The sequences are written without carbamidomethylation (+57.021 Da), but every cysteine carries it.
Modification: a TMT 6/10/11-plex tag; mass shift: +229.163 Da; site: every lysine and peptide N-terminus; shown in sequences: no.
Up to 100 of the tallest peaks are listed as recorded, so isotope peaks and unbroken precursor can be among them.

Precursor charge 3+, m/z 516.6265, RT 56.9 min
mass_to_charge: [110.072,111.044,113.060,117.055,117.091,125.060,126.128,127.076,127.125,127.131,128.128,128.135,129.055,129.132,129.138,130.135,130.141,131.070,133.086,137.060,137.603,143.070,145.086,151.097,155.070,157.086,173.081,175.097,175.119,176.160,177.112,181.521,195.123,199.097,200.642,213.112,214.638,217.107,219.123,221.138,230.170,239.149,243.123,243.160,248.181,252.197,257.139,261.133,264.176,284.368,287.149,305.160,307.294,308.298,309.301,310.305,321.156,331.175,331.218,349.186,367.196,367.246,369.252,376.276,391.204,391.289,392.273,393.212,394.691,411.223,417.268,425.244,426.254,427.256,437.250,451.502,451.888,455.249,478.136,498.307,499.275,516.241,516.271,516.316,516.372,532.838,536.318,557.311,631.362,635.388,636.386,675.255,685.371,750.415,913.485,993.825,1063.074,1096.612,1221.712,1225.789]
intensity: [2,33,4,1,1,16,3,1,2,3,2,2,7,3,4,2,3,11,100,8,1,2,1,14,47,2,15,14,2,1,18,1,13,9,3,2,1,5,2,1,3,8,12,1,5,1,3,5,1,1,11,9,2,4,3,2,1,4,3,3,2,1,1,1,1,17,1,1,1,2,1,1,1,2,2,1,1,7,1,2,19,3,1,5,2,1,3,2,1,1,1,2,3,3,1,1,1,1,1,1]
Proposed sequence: TPEQLDVVVYR (strong, 90%)
Formula: C67[13C]4H115N16[15N]O21; Theoretical neutral mass: 1546.8558 Da; Explained intensity: 9%; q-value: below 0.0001; Residues the ladder does not order: P2-E3, V9-Y10
Peak identities:
ion	m/z
reporter	126.13
reporter	127.13
reporter	127.13
reporter	128.13
reporter	128.14
reporter	129.13
reporter	129.14
reporter	130.14
reporter	130.14
y1	175.12
tag ion	230.17
y2-NH3	321.16
b1	331.22
y6-NH3(2+)	367.20
y3	437.25
y4	536.32
b3	557.31
y5	635.39
y5 13C	636.39
b4	685.37
y6	750.42
b6	913.49

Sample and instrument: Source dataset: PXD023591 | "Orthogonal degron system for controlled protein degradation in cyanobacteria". Species: Synechococcus elongatus PCC 7942 = FACHB-805. Conditions of this sample: strain: PCC 7942; method: TMT labelling, nanoLC-MS/MS Q Exactive HF-X, HCD DDA; mixed conditions: uninduced, 2 h induced, 4 h induced degron system (3 replicates each). The enzyme used for digestion was trypsin.